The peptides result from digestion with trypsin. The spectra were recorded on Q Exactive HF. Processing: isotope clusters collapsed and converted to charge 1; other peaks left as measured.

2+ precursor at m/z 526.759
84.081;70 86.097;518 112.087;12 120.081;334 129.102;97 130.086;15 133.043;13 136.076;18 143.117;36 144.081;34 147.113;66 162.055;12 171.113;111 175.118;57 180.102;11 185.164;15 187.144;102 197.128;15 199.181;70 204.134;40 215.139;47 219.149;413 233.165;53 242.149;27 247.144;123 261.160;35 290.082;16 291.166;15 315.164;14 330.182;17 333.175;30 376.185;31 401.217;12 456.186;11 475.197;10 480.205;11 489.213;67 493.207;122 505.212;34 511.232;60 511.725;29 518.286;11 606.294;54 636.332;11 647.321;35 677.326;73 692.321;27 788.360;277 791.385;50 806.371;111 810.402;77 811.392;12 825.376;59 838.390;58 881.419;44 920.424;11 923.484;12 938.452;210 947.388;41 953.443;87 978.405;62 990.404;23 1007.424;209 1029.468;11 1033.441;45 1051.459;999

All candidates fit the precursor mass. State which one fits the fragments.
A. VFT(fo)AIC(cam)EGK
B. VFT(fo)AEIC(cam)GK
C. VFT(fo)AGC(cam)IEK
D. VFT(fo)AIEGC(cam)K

Candidate A.

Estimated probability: 90%
Explained peaks: L/I immonium = 86.097; a2+ = 219.149; F immonium = 120.081; y7-H2O+ = 788.360; b2+ = 247.144; y4+ = 493.207; y7+ = 806.371; y1-H2O+ = 129.102; y8+ = 953.443; y6+ = 677.326; K-NH3 immonium = 84.081; y1+ = 147.113; y5+ = 606.294; y2+ = 204.134; b3+ = 376.185; y3+ = 333.175; internal C(cam)E = 290.082; y1-NH3+ = 130.086; y3-H2O+ = 315.164; C(cam) immonium = 133.043; y4-H2O+ = 475.197